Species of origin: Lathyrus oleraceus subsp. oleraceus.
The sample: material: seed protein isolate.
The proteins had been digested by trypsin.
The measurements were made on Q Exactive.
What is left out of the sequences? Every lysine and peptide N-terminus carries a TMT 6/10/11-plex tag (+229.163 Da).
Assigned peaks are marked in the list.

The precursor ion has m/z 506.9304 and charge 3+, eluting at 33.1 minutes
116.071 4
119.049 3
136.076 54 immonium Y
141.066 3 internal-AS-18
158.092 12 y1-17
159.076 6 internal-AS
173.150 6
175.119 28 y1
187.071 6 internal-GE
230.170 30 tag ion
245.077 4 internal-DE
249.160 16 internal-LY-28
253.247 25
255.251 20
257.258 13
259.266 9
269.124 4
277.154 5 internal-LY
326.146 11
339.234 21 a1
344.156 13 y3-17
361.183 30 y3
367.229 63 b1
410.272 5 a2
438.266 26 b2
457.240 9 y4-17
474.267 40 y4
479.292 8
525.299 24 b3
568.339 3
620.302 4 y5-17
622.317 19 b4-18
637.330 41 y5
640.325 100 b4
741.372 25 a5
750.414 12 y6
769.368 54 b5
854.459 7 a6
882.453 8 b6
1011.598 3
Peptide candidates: {"HASDELYLGER": 0.80, "HASDEIYLGER": 0.20}
Mass alone cannot separate the I and L versions.
Observed mass: 1517.769 Da